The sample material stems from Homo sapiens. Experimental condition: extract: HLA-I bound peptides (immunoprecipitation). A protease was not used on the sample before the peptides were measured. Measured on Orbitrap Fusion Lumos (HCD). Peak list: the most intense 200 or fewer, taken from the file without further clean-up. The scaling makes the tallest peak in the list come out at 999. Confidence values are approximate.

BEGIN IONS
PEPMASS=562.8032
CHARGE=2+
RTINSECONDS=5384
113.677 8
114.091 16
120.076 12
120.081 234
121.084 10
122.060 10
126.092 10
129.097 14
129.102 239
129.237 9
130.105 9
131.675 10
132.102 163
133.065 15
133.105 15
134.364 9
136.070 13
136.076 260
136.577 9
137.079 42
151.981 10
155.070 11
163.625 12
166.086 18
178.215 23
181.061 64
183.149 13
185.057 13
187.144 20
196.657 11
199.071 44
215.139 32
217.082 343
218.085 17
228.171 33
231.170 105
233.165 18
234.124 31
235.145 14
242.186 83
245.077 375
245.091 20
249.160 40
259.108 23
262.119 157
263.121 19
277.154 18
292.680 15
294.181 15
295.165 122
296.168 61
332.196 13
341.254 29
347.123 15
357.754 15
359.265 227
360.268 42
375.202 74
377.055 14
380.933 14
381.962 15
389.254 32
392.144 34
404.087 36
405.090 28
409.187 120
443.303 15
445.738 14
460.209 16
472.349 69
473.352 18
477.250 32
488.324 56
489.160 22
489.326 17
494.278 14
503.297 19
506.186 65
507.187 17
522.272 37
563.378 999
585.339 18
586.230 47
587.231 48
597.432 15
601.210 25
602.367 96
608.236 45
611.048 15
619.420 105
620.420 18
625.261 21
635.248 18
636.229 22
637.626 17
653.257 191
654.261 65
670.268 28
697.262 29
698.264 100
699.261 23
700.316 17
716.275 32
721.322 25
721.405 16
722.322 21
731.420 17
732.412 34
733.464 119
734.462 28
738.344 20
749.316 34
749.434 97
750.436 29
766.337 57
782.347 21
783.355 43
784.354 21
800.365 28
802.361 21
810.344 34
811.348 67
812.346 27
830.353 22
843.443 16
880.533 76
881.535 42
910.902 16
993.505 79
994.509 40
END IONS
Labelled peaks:
m/z 132.10: y1
m/z 231.17: y2
m/z 359.27: y3
m/z 472.35: y4
m/z 619.42: y5
m/z 733.46: y6
m/z 880.53: y7
m/z 245.08: b2
m/z 392.14: b3
m/z 506.19: b4
m/z 653.26: b5
m/z 766.34: b6
m/z 993.51: b8
m/z 114.09: y1-H2O
m/z 341.25: y3-H2O
m/z 489.16: b4-NH3
m/z 635.25: b5-H2O
m/z 636.23: b5-NH3
m/z 749.32: b6-NH3
m/z 217.08: a2
m/z 625.26: a5
m/z 738.34: a6
m/z 228.17: internal-KV
m/z 234.12: internal-FN-CO
m/z 242.19: internal-IK
m/z 262.12: internal-FN
m/z 375.20: internal-NFI
m/z 389.25: internal-FIK
m/z 409.19: internal-FNF
m/z 488.32: internal-FIKV
m/z 503.30: internal-NFIK
m/z 522.27: internal-FNFI
m/z 120.08: F immonium
m/z 121.08: F immonium M+1
m/z 133.11: y1 M+1
m/z 218.09: a2 M+1
m/z 263.12: internal-FN M+1
m/z 360.27: y3 M+1
m/z 473.35: y4 M+1
m/z 489.33: internal-FIKV M+1
m/z 507.19: b4 M+1
m/z 620.42: y5 M+1
m/z 654.26: b5 M+1
m/z 734.46: y6 M+1
m/z 881.54: y7 M+1
m/z 994.51: b8 M+1
Putative peptide: DEFNFIKVL
Certainty: confident
Alternative assignments: none
Mods: none | Formula: C54H81N11O15 | Calculated monoisotopic mass: 1123.5914 Da | Precursor error: +0.4 ppm | Explained intensity: 48% | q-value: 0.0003 | Protein: Protein kinase C epsilon type (PRKCE, Q02156) | Position in protein: 406-414 | Observed mass: 1123.592 Da